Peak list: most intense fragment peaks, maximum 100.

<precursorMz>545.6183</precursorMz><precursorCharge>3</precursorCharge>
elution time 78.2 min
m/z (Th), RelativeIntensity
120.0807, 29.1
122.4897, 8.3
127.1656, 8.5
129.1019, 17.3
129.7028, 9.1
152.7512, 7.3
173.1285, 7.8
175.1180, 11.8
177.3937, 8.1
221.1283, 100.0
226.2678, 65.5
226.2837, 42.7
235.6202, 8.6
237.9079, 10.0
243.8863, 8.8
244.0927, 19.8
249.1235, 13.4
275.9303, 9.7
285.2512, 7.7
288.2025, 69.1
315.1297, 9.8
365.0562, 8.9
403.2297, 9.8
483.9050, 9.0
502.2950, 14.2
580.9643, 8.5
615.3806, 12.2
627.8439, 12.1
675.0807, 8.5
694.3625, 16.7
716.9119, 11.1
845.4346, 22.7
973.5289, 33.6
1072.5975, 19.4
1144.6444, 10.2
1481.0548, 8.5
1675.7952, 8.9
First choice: TFDQAVKDDIVDLR 99%
Modifications: none | Chemical formula: C71H115N19O25 | Calculated mass: 1633.8312 Da | Intensity explained: 53% | Source protein: S1 motif domain-containing protein (CHLRE_07g348500v5, A0A2K3DL30) | Organism: Chlamydomonas reinhardtii | Measured neutral mass: 1633.833 Da
Interpreted peaks: 221.1283 -> a2; 288.2025 -> y2; 973.5289 -> y8; 120.0807 -> imm F; 845.4346 -> y7; 244.0927 -> DQ internal; 1072.5975 -> y9; 502.2950 -> y4; 249.1235 -> b2; 615.3806 -> y5; 175.1180 -> y1; 315.1297 -> DQA internal; 403.2297 -> y3

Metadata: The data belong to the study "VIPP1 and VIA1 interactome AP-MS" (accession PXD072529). The study's record names Synechocystis sp. PCC 6803 and Chlamydomonas reinhardtii. Sample conditions: extract: co-immunoprecipitation eluate, in-gel trypsin digest. Cleavage enzyme: trypsin. MS2 fragmentation method: HCD.